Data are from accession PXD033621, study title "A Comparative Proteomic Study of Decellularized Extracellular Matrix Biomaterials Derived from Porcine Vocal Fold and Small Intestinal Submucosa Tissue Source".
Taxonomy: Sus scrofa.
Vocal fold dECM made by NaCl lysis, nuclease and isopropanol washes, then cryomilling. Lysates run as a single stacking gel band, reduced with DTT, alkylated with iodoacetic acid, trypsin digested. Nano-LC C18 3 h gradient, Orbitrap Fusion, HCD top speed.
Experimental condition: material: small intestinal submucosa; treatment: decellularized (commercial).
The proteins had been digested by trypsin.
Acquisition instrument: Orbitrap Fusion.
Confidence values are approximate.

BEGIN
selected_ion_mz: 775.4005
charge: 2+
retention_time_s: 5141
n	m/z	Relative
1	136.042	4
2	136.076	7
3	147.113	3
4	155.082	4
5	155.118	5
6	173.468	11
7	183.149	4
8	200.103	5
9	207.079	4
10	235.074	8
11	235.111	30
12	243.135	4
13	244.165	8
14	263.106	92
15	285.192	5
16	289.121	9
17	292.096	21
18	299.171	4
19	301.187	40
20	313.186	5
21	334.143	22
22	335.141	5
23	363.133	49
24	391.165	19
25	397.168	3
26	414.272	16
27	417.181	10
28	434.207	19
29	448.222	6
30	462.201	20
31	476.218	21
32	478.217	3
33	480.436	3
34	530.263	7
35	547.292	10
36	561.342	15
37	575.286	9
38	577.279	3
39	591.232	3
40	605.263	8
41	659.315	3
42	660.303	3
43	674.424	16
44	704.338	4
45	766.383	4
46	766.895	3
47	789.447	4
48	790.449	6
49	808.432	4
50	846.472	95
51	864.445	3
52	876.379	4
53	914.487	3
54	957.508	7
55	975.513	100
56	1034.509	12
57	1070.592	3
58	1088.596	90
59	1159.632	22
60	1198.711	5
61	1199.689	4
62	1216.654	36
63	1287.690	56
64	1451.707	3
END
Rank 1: VM[Dioxidation]AGALEGDIFIGPK
Estimated confidence: weak
Close rivals: VM[Dioxidation]AGALEGDLFIGPK (weak)
Leucine and isoleucine cannot be told apart here.
Precursor neutral mass: 1548.786 Da
Fragment annotation (first sequence):
- y1, 147.113
- GP internal, 155.082
- AGA internal, 200.103
- M[Dioxidation]A-CO internal, 207.079
- M[Dioxidation]A internal, 235.074
- a2, 235.111
- LE internal, 243.135
- y2, 244.165
- b2, 263.106
- M[Dioxidation]AG internal, 292.096
- y3, 301.187
- AGAL internal, 313.186
- b3, 334.143
- M[Dioxidation]AGA internal, 363.133
- b4, 391.165
- y4, 414.272
- a5, 434.207
- b5, 462.201
- a6, 547.292
- y5, 561.342
- b6, 575.286
- y6, 674.424
- y7, 789.447
- y8, 846.472
- b9, 876.379
- y9-H2O, 957.508
- y9, 975.513
- y10-H2O, 1070.592
- y10, 1088.596
- y11, 1159.632
- y12, 1216.654
- y13, 1287.690